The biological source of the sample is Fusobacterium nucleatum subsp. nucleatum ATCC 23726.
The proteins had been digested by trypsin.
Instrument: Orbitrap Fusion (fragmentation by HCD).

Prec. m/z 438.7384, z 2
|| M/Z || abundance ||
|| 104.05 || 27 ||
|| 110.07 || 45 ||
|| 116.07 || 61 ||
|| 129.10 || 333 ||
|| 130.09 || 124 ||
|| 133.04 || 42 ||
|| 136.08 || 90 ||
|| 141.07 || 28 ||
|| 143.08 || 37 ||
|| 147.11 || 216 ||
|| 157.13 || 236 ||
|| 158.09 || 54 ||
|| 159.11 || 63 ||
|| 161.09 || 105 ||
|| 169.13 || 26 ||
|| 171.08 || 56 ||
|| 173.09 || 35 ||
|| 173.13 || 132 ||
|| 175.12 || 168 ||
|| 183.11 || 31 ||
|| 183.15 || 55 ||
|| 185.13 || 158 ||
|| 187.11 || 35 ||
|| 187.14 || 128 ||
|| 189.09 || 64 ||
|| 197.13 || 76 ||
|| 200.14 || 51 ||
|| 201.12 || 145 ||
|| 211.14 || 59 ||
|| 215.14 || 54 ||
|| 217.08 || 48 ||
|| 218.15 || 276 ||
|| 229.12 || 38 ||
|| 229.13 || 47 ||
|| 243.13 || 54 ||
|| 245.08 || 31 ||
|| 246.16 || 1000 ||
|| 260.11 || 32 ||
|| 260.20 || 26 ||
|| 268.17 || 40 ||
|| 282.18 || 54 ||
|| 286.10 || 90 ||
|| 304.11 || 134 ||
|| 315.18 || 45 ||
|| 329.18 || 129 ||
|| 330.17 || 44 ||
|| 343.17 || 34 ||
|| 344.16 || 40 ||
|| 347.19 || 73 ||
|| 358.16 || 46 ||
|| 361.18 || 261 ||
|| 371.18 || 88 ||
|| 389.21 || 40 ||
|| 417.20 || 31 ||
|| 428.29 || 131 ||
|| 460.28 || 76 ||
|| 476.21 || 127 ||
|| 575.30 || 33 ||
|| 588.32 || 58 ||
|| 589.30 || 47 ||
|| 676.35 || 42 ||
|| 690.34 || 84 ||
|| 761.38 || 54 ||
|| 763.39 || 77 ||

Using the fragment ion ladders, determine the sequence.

Precursor neutral mass is 875.462 Da (m/z 438.7384, charge state 2+).

Here is the y series, read from the C-terminus and starting from water plus a proton (19.018):
y1 147.11: +128.09 = K
y2 218.15: +71.04 = A
y3 347.19: +129.04 = E
y4 460.28: +113.09 = L/I
y5 575.30: +115.02 = D
y6 676.35: +101.05 = T
y7 763.39: +87.04 = S
From the final y ion to the whole peptide (MH+): 113.08 = L/I

Reading from the N-terminal end, the b series starts at a proton (1.007):
b2 201.12: +200.11 = possibly L/I + S, or T + V (order not shown)
b4 417.20: +216.08 = possibly D + T, or E + S (order not shown)

This spectrum was matched to ISTDIEAK, which has a computed mass of 875.460 Da. Caveat: nothing in these steps tells L from I.

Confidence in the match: very strong
Annotated peaks:
y1-H2O: 129.10
y2: 218.15
y1: 147.11
b2: 201.12
internal STD: 304.11
a2: 173.13
y3-H2O: 329.18
y1-NH3: 130.09
internal STD-H2O: 286.10
y7: 763.39
y4: 460.28
y3: 347.19
y2-H2O: 200.14
internal DIE: 358.16
y3-NH3: 330.17
y6: 676.35
a4: 389.21
y5: 575.30
b4: 417.20
b2-H2O: 183.11